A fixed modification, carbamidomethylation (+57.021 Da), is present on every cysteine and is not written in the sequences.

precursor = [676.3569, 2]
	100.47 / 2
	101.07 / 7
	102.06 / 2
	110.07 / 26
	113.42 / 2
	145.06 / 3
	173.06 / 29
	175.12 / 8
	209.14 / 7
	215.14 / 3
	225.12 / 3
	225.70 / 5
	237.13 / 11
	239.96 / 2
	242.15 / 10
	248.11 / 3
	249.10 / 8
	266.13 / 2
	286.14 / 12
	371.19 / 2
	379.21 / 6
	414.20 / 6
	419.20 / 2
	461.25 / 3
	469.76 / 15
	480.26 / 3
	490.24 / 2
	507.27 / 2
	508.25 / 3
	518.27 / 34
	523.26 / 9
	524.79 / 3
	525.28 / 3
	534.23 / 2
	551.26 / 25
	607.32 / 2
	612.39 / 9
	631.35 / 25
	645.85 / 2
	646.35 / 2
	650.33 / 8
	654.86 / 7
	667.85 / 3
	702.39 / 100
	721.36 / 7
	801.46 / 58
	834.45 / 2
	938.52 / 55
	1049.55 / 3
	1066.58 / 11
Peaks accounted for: 101.07 immonium Q | 102.06 immonium E | 110.07 immonium H | 145.06 a1 | 173.06 b1 | 175.12 y1 | 209.14 internal-HV-CO | 237.13 internal-HV | 242.15 internal-LQ | 266.13 internal-QH | 286.14 b2 | 379.21 internal-LQH | 414.20 b3 | 461.25 y5 | 469.76 y10^2 | 518.27 y6 | 523.26 a4 | 524.79 y11-H2O^2 | 525.28 y11-H2O^2 13C | 534.23 b4-NH3 | 551.26 b4 | 631.35 y7 | 650.33 b5 | 667.85 precursor-NH3^2 | 702.39 y8 | 721.36 b6 | 801.46 y9 | 834.45 b7 | 938.52 y10 | 1049.55 y11-NH3 | 1066.58 y11
Peptide candidates:
1. [Carbamyl]-ELQHVALGGAGTR (probable, 90%)
Modified residues: carbamylation on the N-terminus; Calculated monoisotopic mass: 1350.7004 Da; Mass error: -0.9 ppm; Intensity explained: 88%; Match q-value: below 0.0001; Order taken from the database: G9-T12

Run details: Sample origin: Mus musculus. Experimental condition: strain: NIH3T3; material: cell lysate; extract: biotinylated 20(S)-hydroxycholesterol probe pulldown. Digestion of the proteins employed trypsin. The fragmentation method was HCD.